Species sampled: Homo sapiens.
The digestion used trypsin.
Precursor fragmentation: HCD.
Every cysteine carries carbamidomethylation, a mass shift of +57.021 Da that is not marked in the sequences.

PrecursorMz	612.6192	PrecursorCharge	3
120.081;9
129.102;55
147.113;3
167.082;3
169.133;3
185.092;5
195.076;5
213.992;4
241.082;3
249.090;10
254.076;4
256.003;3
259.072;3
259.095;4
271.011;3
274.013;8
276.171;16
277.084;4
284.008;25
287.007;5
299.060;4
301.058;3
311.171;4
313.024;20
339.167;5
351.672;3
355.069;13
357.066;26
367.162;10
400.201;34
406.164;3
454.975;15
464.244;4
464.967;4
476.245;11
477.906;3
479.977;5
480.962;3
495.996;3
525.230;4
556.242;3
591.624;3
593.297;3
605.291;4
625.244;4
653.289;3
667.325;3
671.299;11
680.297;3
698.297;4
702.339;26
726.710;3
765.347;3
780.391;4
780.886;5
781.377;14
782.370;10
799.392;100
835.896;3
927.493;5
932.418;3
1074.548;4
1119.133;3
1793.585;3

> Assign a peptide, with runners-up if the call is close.
M[+15.9949]EGGIEEFKPPESNQK (prob. 0.99)

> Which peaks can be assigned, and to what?
799.392 y7; 129.102 y1-H2O; 400.201 y7++; 702.339 y6; 276.171 int. FK; 781.377 y7-H2O; 476.245 y4; 782.370 y7-NH3; 249.090 a2; 120.081 imm(F); 927.493 y8; 780.886 y14++ isotope; 780.391 y14++; 1074.548 y9; 525.230 int. PPESN; 605.291 y5; 277.084 b2; 464.244 y8++; 698.297 b7-CH4SO; 259.072 b2-H2O; 653.289 int. PPESNQ; 147.113 y1; 835.896 y15-H2O++; 351.672 y6++; 593.297 y10-H2O++

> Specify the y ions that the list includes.
y1, y4, y5, y6, y7, y8, y9 and y14.

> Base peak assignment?
At m/z 799.392: y7, corresponding to the last 7 residues (PPESNQK), charge 1+.

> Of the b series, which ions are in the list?
b2.